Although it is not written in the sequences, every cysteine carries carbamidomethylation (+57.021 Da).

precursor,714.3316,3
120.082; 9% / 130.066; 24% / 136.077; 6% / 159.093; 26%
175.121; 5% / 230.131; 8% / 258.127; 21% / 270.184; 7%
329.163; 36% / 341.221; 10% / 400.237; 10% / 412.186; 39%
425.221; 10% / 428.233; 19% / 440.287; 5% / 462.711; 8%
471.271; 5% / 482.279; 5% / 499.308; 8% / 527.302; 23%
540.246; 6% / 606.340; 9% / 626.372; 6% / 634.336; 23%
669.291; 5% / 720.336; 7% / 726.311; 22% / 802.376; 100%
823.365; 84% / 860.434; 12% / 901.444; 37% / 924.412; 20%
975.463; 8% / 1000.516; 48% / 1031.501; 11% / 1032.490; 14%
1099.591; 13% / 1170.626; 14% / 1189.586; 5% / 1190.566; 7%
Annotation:
136.077 → Imm-Y
159.093 → Imm-W
175.121 → y1
412.186 → y7++
425.221 → y3
462.711 → y8++
471.271 → b4
540.246 → y4
606.340 → a5
634.336 → b5
669.291 → y5
726.311 → y6
823.365 → y7
860.434 → b7
924.412 → y8
1031.501 → b9
Top hit: SRLNYPENGWTPGEDSYR, probability 99%
Formula: C93H133N27O32 | Calculated monoisotopic mass: 2139.9610 Da | Precursor mass error: +5.6 ppm | Matched intensity: 40% | Cleavages seen: 11 of 17 | Neutral mass: 2139.973 Da | Residues whose order the peaks leave open: S1-N4, P6-E7, N8-G9, S16-Y17

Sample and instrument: Taxon: Homo sapiens. The digesting enzyme was trypsin. Dissociation method: HCD.